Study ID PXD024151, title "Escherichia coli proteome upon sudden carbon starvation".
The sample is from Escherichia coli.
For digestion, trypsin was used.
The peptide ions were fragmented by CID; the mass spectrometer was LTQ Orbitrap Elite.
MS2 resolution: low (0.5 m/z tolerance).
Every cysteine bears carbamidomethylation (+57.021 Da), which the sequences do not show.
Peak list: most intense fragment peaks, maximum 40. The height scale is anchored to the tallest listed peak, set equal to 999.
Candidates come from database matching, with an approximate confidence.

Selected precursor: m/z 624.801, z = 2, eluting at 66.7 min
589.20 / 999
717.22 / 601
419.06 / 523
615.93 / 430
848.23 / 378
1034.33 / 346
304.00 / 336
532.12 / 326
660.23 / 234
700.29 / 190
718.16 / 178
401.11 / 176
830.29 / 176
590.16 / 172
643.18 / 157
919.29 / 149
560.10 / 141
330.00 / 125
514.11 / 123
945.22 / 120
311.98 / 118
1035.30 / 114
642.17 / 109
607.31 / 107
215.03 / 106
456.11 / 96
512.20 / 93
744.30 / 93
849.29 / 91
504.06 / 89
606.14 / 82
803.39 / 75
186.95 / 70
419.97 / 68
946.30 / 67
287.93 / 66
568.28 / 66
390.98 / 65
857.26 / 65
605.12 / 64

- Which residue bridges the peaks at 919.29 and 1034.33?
  The spacing comes out at 115.04. That corresponds to aspartate (D), residue mass 115.03.

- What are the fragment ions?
  186.95 (a2); 215.03 (b2); 304.00 (y2); 311.98 (b3-H2O); 330.00 (b3); 401.11 (b4); 419.06 (y3); 419.97 (y3 iso1); 514.11 (b5-H2O or y4-H2O); 532.12 (y4 or b5); 568.28 (y10 2+); 589.20 (y5); 590.16 (y5 iso1); 615.93 (p-H2O 2+); 642.17 (b6-H2O); 643.18 (b6-NH3); 660.23 (b6); 700.29 (y6-NH3 or b7-NH3); 717.22 (y6); 718.16 (y6 iso1); 830.29 (b8); 848.23 (y7); 849.29 (y7 iso1); 919.29 (y8); 945.22 (b9); 946.30 (b9 iso1); 1034.33 (y9); 1035.30 (y9 iso1)

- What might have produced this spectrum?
  LTDAMQGLDER, probability 99%